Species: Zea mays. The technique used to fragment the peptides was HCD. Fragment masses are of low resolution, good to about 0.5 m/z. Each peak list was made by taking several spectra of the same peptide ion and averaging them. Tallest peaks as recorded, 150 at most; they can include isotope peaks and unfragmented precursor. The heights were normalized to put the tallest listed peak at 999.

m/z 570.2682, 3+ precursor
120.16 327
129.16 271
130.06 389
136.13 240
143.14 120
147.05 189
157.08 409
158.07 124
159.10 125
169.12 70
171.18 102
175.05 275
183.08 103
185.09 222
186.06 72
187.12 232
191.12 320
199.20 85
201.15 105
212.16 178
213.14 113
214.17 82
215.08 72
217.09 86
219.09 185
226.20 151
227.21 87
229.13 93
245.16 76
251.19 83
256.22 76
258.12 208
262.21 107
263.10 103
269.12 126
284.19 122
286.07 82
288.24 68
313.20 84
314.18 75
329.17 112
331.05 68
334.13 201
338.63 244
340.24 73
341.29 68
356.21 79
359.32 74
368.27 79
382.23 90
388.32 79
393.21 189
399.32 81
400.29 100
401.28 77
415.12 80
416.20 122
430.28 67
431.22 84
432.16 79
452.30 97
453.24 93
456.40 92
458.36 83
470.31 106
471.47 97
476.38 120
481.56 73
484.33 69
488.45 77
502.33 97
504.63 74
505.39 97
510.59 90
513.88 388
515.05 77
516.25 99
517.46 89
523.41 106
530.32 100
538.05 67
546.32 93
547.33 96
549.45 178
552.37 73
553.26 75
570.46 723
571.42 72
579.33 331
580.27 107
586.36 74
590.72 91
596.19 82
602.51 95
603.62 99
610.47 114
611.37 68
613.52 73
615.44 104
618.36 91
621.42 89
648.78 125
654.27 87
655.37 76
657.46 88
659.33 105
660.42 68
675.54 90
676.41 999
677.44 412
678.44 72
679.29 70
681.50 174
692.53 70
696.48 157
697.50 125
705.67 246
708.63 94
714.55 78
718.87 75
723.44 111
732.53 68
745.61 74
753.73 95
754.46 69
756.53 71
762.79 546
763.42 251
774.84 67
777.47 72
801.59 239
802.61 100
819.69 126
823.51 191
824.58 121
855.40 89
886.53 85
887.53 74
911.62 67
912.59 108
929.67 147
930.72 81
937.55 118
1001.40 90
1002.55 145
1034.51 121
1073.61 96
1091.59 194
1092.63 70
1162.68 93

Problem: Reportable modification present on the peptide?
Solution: Modifications to report: none.

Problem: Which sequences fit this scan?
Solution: AFDAAAAGPNFPWMSR
Match confidence: very high, 99%

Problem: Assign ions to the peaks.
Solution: y5 = 676.41, y5 13C = 677.44, y1-H2O = 157.08, y4 = 579.33, F immonium = 120.16, a2 = 191.12, b3 = 334.13, y9 = 1091.59, y6 = 823.51, y3 = 393.21, b2 = 219.09, y15++ = 819.69, W immonium = 159.10, y8 = 1034.51, y6 13C = 824.58, y7 = 937.55, y2 = 262.21, y4 13C = 580.27, b2-H2O = 201.15, b6 = 547.33, y10 = 1162.68, y9++ = 546.32, b7 = 618.36, b10 = 886.53, y2-NH3 = 245.16, y9 13C = 1092.63

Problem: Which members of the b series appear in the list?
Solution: b2, b3, b6, b7 and b10.

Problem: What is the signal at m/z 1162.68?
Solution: The ion y10 gives the peak at m/z 1162.68; it corresponds to the last 10 residues (AGPNFPWMSR), charge 1+.